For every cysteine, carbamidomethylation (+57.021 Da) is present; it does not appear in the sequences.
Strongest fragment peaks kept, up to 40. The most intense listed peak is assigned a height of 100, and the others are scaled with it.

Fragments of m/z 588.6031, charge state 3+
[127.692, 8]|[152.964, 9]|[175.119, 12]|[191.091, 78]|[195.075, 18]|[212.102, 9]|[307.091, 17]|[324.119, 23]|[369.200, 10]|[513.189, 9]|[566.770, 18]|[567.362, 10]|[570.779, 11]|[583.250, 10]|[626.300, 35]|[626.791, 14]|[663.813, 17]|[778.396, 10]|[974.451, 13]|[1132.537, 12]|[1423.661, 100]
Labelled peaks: 175.119: y1 | 369.200: y3 | 626.300: y6 | 974.451: y10 | 1132.537: y12 | 566.770: y12++ | 663.813: y14++ | 1423.661: y15 | 212.102: b2 | 626.791: y13-NH3++ | 195.075: b2-NH3 | 324.119: b3-NH3
Likeliest peptide: NPEPGHGTGPGHGAEHGR
Posterior probability: 0.90
Modified residues: none | Calculated monoisotopic mass: 1762.7884 Da | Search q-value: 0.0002 | Organism: Streptomyces rimosus | Residues whose order the peaks leave open: N1-P2, G5-H6, G7-T8, G9-H12, G13-E15, H16-G17

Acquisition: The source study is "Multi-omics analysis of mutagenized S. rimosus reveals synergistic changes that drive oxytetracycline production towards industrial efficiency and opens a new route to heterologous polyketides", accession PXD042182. Organism(s): Streptomyces rimosus subsp. rimosus. Experimental condition: material: cells. For digestion, trypsin was used. Instrument = Q Exactive HF. The software merged each recognised isotope cluster into one peak at charge 1.